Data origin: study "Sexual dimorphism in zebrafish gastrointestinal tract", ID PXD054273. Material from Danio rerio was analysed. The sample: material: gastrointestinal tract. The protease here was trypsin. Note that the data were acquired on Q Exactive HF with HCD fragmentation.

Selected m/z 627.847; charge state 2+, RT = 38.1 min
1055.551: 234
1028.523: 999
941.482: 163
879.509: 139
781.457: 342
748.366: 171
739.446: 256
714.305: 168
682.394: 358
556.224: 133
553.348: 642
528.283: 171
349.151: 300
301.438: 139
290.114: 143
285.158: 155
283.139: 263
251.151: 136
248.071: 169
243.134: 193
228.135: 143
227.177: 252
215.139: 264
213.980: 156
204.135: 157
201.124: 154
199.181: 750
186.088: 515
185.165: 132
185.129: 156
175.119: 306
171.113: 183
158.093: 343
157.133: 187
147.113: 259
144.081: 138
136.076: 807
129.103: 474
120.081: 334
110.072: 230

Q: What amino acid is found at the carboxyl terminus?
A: Arginine [R].

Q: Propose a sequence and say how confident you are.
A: LISC[+57.0215]VEPAPLR [confident]

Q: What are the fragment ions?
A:
175.119 → y1 +R
553.348 → y5
682.394 → y6 +E
781.457 → y7 +V
941.482 → y8 +C[+57.0215]
1028.523 → y9 +S
227.177 → b2 +LI
158.093 → y1-17
199.181 → a2

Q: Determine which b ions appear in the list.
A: b2.

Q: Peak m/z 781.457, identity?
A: The ion observed at m/z 781.457 is y7. It represents the last 7 residues (VEPAPLR), charge 1+.

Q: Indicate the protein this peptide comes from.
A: Protein phosphatase 6, regulatory subunit 2a (ppp6r2a, Q5RGI5), residues 169 to 179.